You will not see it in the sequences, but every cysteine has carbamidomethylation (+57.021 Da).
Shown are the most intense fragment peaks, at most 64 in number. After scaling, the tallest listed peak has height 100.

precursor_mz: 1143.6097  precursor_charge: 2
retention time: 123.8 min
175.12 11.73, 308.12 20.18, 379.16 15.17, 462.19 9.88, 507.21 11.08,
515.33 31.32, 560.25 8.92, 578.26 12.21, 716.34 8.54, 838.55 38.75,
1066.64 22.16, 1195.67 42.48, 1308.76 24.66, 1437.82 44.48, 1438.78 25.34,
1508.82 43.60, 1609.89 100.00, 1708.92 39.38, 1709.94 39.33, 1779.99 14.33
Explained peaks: {"y1+": 175.12, "y4+": 515.33, "y7+": 838.55, "y9+": 1066.64, "y10+": 1195.67, "y11+": 1308.76, "y12+": 1437.82, "y13+": 1508.82, "y14+": 1609.89, "y16+": 1779.99, "b3+": 308.12, "b4+": 379.16, "b5+": 507.21, "b6+": 578.26, "b6-H2O+": 560.25}
Interpretation: SGYAQAVTAELENNPLIQVIR
Chance of being right: 0.99
Next best: none
Modifications: none
Elemental formula: C100H164N28O33
Calculated mass: 2285.2016 Da
Precursor error: +1.4 ppm
Explained intensity: 78%
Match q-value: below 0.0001
From protein: Methylenetetrahydrofolate--tRNA-(uracil-5-)-methyltransferase TrmFO (trmFO, P05428)
Location: 100-120
Taxon: Streptococcus mutans

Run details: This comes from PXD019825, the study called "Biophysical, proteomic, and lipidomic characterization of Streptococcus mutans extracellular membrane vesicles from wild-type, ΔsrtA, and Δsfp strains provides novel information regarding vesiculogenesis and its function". The biological source of the sample is Streptococcus mutans serotype C. Conditions of this sample: material: cytoplasmic membrane; medium: Terleckyj defined medium; genotype: srtA deletion. Digestion: trypsin. Note that the instrument was Q Exactive HF.